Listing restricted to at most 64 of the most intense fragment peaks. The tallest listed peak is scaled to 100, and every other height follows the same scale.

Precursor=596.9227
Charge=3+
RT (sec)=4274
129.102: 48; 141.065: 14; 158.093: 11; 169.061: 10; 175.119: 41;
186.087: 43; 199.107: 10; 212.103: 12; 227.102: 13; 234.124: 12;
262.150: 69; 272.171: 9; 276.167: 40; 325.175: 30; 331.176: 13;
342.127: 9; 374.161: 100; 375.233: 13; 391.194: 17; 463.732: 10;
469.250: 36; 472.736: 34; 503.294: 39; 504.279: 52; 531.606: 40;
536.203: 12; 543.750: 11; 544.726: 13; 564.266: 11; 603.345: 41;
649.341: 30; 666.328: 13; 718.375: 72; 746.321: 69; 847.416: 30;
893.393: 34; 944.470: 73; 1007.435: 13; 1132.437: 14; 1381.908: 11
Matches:
* KDRS[+79.9663]PT[+79.9663]PEDVIESR, probability 0.99
Chemical formula: C67H115N21O32P2; Intensity explained: 46%; Protein: Nipped-B-like protein scc-2 (scc-2, Q95XZ5); Position in protein: 602-615; Organism: Caenorhabditis elegans; Measured neutral mass: 1787.746 Da; Order not shown by the fragments: K1-T6
Interpreted peaks:
m/z 175.12: y1
m/z 262.15: y2
m/z 391.19: y3
m/z 504.28: y4
m/z 603.35: y5
m/z 718.38: y6
m/z 847.42: y7
m/z 944.47: y8
m/z 472.74: y8 2+
m/z 536.20: b8 2+
m/z 158.09: y1-NH3
m/z 463.73: y8-H2O 2+
m/z 227.10: b2-NH3
m/z 469.25: b4-H3PO4
m/z 544.73: b9-H3PO4 2+
m/z 564.27: precursor-H3PO4 3+

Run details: Sample source (organism): Caenorhabditis elegans. Conditions of this sample: material: whole animals, neuronal proteins labelled by TurboID; genotype: pan-neuronal pkc-1(A160E) gain of function; pan-neuronal TurboID; time: young adult; extract: streptavidin-enriched proteins, phosphopeptides. Digestion: trypsin. MS2 spectra: HCD, acquired on Q Exactive HF.